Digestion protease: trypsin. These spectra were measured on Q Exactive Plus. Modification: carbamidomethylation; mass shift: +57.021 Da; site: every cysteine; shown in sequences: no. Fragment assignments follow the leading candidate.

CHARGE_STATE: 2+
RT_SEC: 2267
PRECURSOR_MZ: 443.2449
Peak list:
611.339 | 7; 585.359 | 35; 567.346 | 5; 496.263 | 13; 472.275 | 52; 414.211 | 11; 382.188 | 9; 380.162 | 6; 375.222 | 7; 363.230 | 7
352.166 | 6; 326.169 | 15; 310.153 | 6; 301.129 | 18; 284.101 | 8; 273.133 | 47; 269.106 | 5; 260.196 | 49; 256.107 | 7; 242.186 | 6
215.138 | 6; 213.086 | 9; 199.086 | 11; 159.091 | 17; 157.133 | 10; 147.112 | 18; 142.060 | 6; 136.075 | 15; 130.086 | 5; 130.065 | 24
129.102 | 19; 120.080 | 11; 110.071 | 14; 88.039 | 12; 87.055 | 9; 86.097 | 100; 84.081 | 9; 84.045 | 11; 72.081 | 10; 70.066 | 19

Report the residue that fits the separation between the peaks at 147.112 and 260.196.
The separation is 113.084, consistent with leucine or isoleucine (L/I) at residue mass 113.084.

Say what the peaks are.
147.112: y1, 260.196: y2, 375.222: y3, 472.275: y4, 585.359: y5, 301.129: b2, 414.211: b3, 129.102: y1-H2O, 130.086: y1-NH3, 242.186: y2-H2O, 567.346: y5-H2O, 284.101: b2-NH3, 87.055: a1, 273.133: a2, 213.086: internal PD, 326.169: internal LPD, 70.066: imm. P, 84.081: imm. K-NH3, 86.097: imm. L/I, 88.039: imm. D, 159.091: imm. W

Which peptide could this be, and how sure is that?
{"NWLPDLK": 0.98}

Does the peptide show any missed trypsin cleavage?
The peptide contains none.

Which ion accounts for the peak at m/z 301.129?
What appears at m/z 301.129 is b2, namely the first 2 residues (NW), charge 1+.

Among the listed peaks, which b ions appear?
b2 and b3.

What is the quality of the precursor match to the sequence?
Against the calculated m/z of 443.2451, the error is -0.4 ppm.